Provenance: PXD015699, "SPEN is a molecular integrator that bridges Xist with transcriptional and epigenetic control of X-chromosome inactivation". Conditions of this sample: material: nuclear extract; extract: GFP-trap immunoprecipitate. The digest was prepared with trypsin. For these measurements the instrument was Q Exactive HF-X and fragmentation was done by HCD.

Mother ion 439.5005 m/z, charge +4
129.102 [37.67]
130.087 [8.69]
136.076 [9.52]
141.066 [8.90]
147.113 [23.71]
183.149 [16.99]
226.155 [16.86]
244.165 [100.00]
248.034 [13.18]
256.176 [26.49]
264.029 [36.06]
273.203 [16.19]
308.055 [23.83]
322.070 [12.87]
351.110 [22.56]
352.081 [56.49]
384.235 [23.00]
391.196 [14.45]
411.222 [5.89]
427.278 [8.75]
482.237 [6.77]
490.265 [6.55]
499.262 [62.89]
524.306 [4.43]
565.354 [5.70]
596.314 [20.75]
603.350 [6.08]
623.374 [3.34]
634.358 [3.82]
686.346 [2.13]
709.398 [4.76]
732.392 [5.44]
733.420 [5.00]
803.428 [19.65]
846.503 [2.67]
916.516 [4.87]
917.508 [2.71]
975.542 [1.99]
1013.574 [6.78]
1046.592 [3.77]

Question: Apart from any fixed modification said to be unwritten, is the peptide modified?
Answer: Negative.

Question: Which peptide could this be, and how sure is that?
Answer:
1) RVQDPLAELVKFDPK (prob. 99%)

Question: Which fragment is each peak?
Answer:
129.10  y1-H2O
130.09  y1-NH3
147.11  y1
226.16  y2-H2O
244.17  y2
256.18  b2
384.24  b3
391.20  KFD internal
411.22  PLAE internal
482.24  b4-NH3
490.27  VKFD internal
499.26  b4
524.31  PLAEL internal
596.31  b5
623.37  PLAELV internal
634.36  y5
709.40  b6
733.42  y6
846.50  y7
975.54  y8
1046.59  y9

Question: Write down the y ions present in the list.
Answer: y1, y2, y5, y6, y7, y8 and y9.

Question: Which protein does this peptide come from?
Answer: S1 RNA-binding domain-containing protein 1 (Srbd1, Q497V5), residues 656 to 670.

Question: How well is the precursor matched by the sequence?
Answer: A theoretical m/z of 439.5004 puts the error at +0.1 ppm.

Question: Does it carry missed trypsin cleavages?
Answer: Missed cleavages: 2; C-terminal to R1 and K11.